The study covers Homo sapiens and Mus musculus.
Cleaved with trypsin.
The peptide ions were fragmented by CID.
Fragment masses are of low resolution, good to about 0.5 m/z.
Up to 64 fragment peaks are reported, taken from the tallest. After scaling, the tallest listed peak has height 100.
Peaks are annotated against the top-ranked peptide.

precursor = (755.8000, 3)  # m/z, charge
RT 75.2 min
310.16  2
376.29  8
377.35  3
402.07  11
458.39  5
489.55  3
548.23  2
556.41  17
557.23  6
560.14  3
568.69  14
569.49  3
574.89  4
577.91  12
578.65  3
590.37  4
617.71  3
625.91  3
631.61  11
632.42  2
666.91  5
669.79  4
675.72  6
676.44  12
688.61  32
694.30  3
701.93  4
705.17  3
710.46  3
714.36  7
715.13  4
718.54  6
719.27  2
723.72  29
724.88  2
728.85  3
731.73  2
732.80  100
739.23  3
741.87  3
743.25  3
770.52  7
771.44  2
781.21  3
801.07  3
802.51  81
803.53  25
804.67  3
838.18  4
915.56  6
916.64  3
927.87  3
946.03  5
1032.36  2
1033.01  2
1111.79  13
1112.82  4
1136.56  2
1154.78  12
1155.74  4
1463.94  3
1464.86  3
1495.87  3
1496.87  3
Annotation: 376.29 y1; 590.37 y3; 802.51 y5; 402.07 y5 2+; 915.56 y6; 458.39 y6 2+; 1111.79 y8; 556.41 y8 2+; 1495.87 y12; 1032.36 y15 2+; 688.61 y15 3+; 770.52 b5; 1154.78 b9; 577.91 b9 2+; 1463.94 b12; 732.80 b12 2+; 781.21 b13 2+; 568.69 b9-H2O 2+; 723.72 b12-H2O 2+; 771.44 b5 13C; 803.53 y5 13C; 916.64 y6 13C; 1112.82 y8 13C; 1155.74 b9 13C; 1464.86 b12 13C; 1496.87 y12 13C
Possible peptides:
* TTPLK(+229.16)PSSLPVIPDTIK(+229.16) (99%)
Modifications: a TMT 6/10/11-plex tag on K5 and a TMT 6/10/11-plex tag on K17
Monoisotopic mass: 2264.3761 Da
Precursor mass error: +0.9 ppm
Bonds covered: 8 of 16
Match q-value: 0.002
Source protein: E3 ubiquitin-protein ligase HUWE1 (Huwe1, Q7TMY8)
Observed mass: 2264.378 Da
Residues the ladder does not order: P3-K5, P6-L9, P10-V11, T15-I16